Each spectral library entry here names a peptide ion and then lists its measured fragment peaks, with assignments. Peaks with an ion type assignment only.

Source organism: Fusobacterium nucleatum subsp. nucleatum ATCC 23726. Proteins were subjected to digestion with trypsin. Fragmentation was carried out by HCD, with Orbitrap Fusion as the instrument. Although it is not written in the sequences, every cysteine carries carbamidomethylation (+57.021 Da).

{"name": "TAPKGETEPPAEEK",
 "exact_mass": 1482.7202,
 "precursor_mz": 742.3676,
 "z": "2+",
 "ms2": [[129.102, 47, "y1-H2O"], [145.097, 15, "a2"], [147.113, 9, "y1"], [226.155, 61, "internal PK"], [258.146, 16, "y2-H2O"], [276.155, 20, "y2"], [387.189, 6, "y3-H2O"], [395.193, 11, "internal EPPA"], [412.220, 11, "internal PKGE"], [524.236, 8, "internal PPAEE"], [573.290, 12, "y5"], [607.800, 18, "y11(2+)"], [642.310, 29, "internal PKGETE"], [652.331, 13, "y6-H2O"], [656.326, 52, "y12(2+)"], [670.342, 100, "y6"], [691.846, 6, "y13(2+)"], [814.397, 8, "b8"], [900.433, 12, "y8"], [1068.481, 7, "y10-H2O"], [1086.496, 54, "y10"], [1208.579, 7, "b12"], [1214.588, 8, "y11"]]}
Conf.: confident, 99%

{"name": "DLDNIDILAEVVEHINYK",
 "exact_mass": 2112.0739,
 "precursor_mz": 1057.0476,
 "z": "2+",
 "ms2": [[201.124, 100, "a2"], [228.135, 23, "internal NI"], [229.119, 80, "b2"], [230.078, 33, "internal DN"], [326.136, 15, "b3-H2O"], [342.203, 14, "internal IDI"], [343.162, 40, "internal LDN"], [344.146, 48, "b3"], [366.178, 14, "internal VEH"], [413.241, 15, "internal DILA"], [424.220, 32, "y3"], [441.163, 28, "b4-NH3"], [458.190, 75, "b4"], [537.305, 20, "y4"], [543.281, 16, "a5"], [554.248, 21, "b5-NH3"], [571.274, 42, "b5"], [669.276, 24, "b6-NH3"], [674.364, 49, "y5"], [686.302, 24, "b6"], [799.386, 15, "b7"], [803.407, 27, "y6"], [902.476, 19, "y7"], [1001.544, 15, "y8"], [1130.586, 17, "y9"], [1201.623, 41, "y10"], [1314.716, 46, "y11"], [1542.820, 20, "y13"]]}
Conf.: confident, 99%

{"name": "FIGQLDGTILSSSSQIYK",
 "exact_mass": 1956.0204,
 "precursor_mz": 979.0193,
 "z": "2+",
 "ms2": [[186.087, 40, "internal GQ"], [216.098, 8, "internal SQ"], [233.165, 100, "a2"], [261.160, 53, "b2"], [299.172, 35, "internal IGQ"], [310.177, 27, "y2"], [318.182, 11, "b3"], [387.188, 7, "internal LDGT"], [414.199, 8, "internal GQLD"], [423.261, 13, "y3"], [446.240, 19, "b4"], [551.320, 10, "y4"], [638.352, 18, "y5"], [725.384, 15, "y6"], [812.416, 26, "y7"], [899.449, 52, "y8"], [1012.533, 58, "y9"], [1125.616, 25, "y10"], [1226.661, 7, "y11"], [1283.686, 28, "y12"], [1398.712, 31, "y13"], [1511.798, 16, "y14"], [1696.876, 8, "y16"]]}
Conf.: confident, 99%

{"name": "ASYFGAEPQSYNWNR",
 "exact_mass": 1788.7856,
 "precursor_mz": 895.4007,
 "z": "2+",
 "ms2": [[175.119, 8, "y1"], [205.097, 9, "internal FG"], [226.119, 6, "internal PQ"], [276.135, 7, "internal FGA"], [289.162, 4, "y2"], [304.130, 18, "b3-H2O"], [368.161, 5, "internal YFG"], [475.242, 5, "y3"], [508.220, 5, "b5-H2O"], [589.286, 7, "y4"], [752.349, 5, "y5"], [839.381, 10, "y6"], [967.441, 4, "y7"], [1047.469, 9, "y8-NH3"], [1064.492, 100, "y8"], [1175.523, 4, "y9-H2O"], [1193.534, 13, "y9"], [1264.573, 9, "y10"], [1321.594, 27, "y11"], [1468.662, 7, "y12"]]}
Conf.: confident, 99%